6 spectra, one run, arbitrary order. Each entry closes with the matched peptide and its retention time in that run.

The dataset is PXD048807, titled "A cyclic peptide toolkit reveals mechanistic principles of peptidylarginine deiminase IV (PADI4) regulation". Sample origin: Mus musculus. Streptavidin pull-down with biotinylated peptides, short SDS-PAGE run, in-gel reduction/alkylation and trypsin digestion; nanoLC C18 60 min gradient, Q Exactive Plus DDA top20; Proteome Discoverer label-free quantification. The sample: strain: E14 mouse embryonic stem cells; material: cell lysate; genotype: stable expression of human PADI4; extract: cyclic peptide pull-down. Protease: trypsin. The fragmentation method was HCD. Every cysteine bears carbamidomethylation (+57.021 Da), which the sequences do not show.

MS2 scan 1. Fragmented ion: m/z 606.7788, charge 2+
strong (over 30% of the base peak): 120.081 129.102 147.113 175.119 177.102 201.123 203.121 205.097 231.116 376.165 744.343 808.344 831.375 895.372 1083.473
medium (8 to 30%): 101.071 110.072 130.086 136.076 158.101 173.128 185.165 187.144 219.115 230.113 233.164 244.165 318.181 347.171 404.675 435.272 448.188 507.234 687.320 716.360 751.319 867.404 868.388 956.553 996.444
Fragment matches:
y(1) +R 175.119
y(5) 507.234
y(7) +PM(ox) 751.319
y(7)²⁺ 376.165
y(8) +G 808.344
y(8)²⁺ 404.675
y(9) +S 895.372
y(9)²⁺ 448.188
b(2) +GF 205.097
b(3) +L 318.181
y(7)-CH4SO 687.320
y(8)-CH4SO 744.343
y(9)-CH4SO 831.375
a(2) 177.102
imm(F) 120.081
Candidate sequences: {"GFLSGPM(ox)GSGMR": "very strong, 98%"}
Recorded at 51.2 min

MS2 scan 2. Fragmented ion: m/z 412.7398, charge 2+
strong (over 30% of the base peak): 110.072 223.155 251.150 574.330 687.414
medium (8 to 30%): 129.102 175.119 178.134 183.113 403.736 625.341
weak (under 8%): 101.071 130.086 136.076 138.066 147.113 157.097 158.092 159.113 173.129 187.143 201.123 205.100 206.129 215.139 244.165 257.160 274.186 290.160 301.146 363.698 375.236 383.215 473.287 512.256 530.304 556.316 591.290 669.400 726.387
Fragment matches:
y(1) +R 175.119
y(2) +V 274.186
y(4) +AQ 473.287
y(5) +T 574.330
y(6) +L 687.414
b(2) +HL 251.150
y(1)-NH3 158.092
y(2)-NH3 257.160
y(5)-H2O 556.316
y(6)-H2O 669.400
a(2) 223.155
p-H2O²⁺ 403.736
int(LT-CO) 187.143
int(LT) 215.139
imm(Q) 101.071
imm(H) 110.072
Candidate sequences: {"HLTAQVR": "very strong, 99%"}
Recorded at 27.6 min

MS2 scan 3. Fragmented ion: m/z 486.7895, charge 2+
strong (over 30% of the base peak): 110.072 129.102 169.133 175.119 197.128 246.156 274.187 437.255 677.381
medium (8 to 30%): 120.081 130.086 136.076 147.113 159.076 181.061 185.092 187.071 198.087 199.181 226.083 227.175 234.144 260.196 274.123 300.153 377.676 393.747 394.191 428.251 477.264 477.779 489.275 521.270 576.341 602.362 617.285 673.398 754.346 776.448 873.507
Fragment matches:
y(1) +K 147.113
y(2) +S 234.144
y(5) +TAA 477.264
y(6) +V 576.341
y(7) +T 677.381
y(8) +V 776.448
y(9) +P 873.507
y(9)²⁺ 437.255
b(2) +VP 197.128
y(1)-H2O 129.102
y(1)-NH3 130.086
y(9)-H2O²⁺ 428.251
a(2) 169.133
p-H2O²⁺ 477.779
Candidate sequences: {"VPVTVTAASK": "strong, 90%", "VPSLTQTVK": "very weak, 5%"}
Recorded at 37.7 min

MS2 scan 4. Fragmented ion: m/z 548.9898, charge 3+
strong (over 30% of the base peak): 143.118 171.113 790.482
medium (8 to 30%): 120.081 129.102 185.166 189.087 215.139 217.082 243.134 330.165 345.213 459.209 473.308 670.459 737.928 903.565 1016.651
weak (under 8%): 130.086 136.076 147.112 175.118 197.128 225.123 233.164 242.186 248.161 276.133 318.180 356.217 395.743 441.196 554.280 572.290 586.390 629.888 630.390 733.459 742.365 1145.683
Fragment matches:
y(1) +K 147.112
y(2) +T 248.161
y(3) +P 345.213
y(4) +K 473.308
y(5) +I 586.390
y(6) +F 733.459
y(7) +G 790.482
y(7)²⁺ 395.743
y(8) +L 903.565
y(9) +L 1016.651
y(10) +E 1145.683
y(11)²⁺ +L 629.888
y(13)²⁺ +SE 737.928
b(2) +AV 171.113
y(1)-H2O 129.102
y(1)-NH3 130.086
a(2) 143.118
int(SE-CO) 189.087
int(EL-CO) 215.139
int(SE) 217.082
int(EL-H2O) 225.123
int(IK) 242.186
int(EL) 243.134
int(LGF) 318.180
int(SEL) 330.165
int(LEL) 356.217
int(SELE) 459.209
imm(F) 120.081
y(11)²⁺ M+1 630.390
Candidate sequences: {"AVSELELLGFIKPTK": "very strong, 99%"}
Recorded at 67.5 min

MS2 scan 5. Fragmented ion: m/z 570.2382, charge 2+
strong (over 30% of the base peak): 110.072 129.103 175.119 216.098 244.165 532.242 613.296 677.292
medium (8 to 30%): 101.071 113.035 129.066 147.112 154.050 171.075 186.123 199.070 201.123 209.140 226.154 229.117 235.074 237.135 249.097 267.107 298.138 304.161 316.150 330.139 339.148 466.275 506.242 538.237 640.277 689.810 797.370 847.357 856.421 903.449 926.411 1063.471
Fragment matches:
y(1) +R 175.119
y(2) +E 304.161
y(5) +PM(ox)E 677.292
y(5)²⁺ 339.148
b(2) +LD 229.117
b(3) +S 316.150
y(5)-CH4SO 613.296
y(7)-CH4SO 847.357
b(3)-H2O 298.138
a(2) 201.123
p-CH4SO²⁺ 538.237
Candidate sequences: {"LDSM(ox)PM(ox)EER": "very strong, 99%"}
Recorded at 29.2 min

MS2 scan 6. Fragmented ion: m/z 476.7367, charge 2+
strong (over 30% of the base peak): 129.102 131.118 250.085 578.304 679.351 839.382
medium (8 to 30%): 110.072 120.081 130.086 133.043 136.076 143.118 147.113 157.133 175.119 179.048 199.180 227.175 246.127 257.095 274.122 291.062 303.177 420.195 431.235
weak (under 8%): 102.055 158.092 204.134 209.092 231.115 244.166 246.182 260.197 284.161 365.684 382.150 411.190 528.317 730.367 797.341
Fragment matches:
y(1) +R 175.119
y(2) +Q 303.177
y(3) +Q 431.235
y(4) +F 578.304
y(5) +T 679.351
y(6) +C 839.382
y(6)²⁺ 420.195
b(2) +LC 274.122
y(1)-NH3 158.092
y(6)-H2O²⁺ 411.190
a(2) 246.127
imm(F) 120.081
imm(C(cam)) 133.043
Candidate sequences: {"LCTFQQR": "very strong, 99%"}
Recorded at 39.5 min